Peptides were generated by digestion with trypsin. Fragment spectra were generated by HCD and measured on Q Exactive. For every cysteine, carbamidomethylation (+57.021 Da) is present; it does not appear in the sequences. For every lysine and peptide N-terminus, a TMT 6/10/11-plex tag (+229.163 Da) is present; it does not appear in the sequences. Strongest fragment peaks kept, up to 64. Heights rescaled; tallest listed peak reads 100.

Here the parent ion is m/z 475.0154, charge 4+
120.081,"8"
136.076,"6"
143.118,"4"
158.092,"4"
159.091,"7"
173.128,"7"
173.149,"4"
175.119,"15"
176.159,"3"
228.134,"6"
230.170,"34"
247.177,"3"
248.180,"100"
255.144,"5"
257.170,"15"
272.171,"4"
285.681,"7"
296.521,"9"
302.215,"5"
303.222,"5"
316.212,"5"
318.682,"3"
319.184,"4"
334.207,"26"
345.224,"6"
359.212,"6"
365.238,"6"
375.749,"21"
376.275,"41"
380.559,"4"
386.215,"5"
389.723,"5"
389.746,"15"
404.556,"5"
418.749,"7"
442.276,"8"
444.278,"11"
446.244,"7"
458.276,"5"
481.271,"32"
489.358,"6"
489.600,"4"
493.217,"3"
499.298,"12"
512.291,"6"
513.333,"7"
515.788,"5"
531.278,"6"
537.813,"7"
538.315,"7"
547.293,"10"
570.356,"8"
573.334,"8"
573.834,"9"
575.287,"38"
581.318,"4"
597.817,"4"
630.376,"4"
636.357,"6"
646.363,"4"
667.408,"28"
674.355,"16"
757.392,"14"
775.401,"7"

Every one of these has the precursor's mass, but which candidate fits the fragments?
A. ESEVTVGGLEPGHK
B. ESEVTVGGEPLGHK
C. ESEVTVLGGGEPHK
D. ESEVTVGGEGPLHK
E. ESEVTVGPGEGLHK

Chosen: A (ESEVTVGGLEPGHK).

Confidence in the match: 99%
Assignments:
228.134  internal-GGL
230.170  intact tag
257.170  y2++
285.681  y3++
334.207  y4++
359.212  b1+
376.275  y1+
389.723  y5-H2O++
446.244  b2+
512.291  y8++
513.333  y2+
547.293  a3+
570.356  y3+
575.287  b3+
646.363  a4+
667.408  y4+
674.355  b4+
757.392  b5-H2O+
775.401  b5+